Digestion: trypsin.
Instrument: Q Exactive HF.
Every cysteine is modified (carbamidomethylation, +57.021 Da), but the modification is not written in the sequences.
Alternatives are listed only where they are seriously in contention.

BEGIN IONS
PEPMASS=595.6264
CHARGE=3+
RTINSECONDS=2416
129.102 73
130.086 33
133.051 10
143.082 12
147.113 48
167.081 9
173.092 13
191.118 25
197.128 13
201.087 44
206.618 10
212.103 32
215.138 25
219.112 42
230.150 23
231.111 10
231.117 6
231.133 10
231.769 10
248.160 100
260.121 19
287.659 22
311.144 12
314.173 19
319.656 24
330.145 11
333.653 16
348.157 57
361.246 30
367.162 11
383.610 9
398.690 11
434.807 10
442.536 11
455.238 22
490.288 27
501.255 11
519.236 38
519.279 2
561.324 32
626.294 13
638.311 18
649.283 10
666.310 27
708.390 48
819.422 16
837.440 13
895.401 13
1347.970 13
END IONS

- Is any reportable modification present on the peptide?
  Reportable modification: yes; oxidation on M1.

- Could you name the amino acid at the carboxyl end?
  Lysine, i.e. K.

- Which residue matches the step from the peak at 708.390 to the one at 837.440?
  They sit 129.050 apart, and that matches glutamate (E) (residue mass 129.043).

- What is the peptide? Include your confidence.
  M[Oxidation]SQRFPNAEFAEITK 0.99

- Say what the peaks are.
  147.113 [y(1)]; 248.160 [y(2)]; 361.246 [y(3)]; 490.288 [y(4)]; 561.324 [y(5)]; 708.390 [y(6)]; 837.440 [y(7)]; 819.422 [y(14)^2]; 519.236 [b(4)]; 260.121 [b(4)^2]; 666.310 [b(5)]; 333.653 [b(5)^2]; 129.102 [y(1)-H2O]; 130.086 [y(1)-NH3]; 230.150 [y(2)-H2O]; 231.133 [y(2)-NH3]; 455.238 [b(4)-CH4SO]; 649.283 [b(5)-NH3]; 638.311 [a(5)]; 173.092 [int AE-CO]; 191.118 [int FA-CO]; 197.128 [int IT-H2O]; 201.087 [int AE]; 212.103 [int PN]; 215.138 [int IT]; 219.112 [int FA]; 314.173 [int AEI]; 330.145 [int AEF-H2O]; 348.157 [int AEF]

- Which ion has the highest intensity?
  Identity of m/z 248.160: y(2) - the last 2 residues (TK), charge 1+.